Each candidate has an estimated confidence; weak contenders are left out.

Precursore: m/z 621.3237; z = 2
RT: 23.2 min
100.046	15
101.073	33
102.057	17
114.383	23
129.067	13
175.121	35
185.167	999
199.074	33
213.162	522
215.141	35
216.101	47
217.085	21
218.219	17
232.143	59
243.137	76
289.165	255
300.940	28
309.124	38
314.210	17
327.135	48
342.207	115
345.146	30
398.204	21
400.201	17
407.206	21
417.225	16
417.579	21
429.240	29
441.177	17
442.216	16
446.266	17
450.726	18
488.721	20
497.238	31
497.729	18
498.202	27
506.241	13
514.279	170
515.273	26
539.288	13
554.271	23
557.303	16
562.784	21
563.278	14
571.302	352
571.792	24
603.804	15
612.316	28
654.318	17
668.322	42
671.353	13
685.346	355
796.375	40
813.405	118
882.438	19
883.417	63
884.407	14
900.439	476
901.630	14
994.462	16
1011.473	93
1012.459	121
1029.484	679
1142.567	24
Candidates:
* VIESQNGPQGGR (prob. 0.99)
Modified residues: none | Formula: C50H84N18O19 | Share of listed intensity explained: 92% | Backbone bonds with an ion: 11 of 11 | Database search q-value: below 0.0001 | From protein: S-ribosylhomocysteine lyase (luxS, A0AB35G1I3) | Organism: Leuconostoc gelidum | Observed mass: 1240.633 Da
Identified fragments: a2 185.17, y10 1029.48, b2 213.16, y9 900.44, y7 685.35, y6 571.30, y3 289.17, y5 514.28, y10-17 1012.46, y8 813.41, b3 342.21, y10-18 1011.47, int(IE) 243.14, y9-17 883.42, y2 232.14, int(ESQ-18) 327.14, int(SQ) 216.10, y7-17 668.32, y8-17 796.38, y1 175.12, int(IE-28) 215.14, immonium Q 101.07, int(ES-18) 199.07, int(ESQ) 345.15, b4 429.24, precursor-18^2 612.32, y11 1142.57, y11^2 571.79, y6-17 554.27, y8^2 407.21, int(ES) 217.09, y11-18^2 562.78, y9^2 450.73, immonium E 102.06, y4-17 400.20, b6-17 654.32, a3 314.21, y4 417.23, b5 557.30, y11-17^2 563.28, b5-18 539.29, y10-18^2 506.24

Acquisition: Conditions of this sample: material: bacterial cells; medium: meat simulation medium; time: exponential growth phase. Enzymatic digestion was performed using trypsin. Instrument: Q Exactive HF-X, HCD.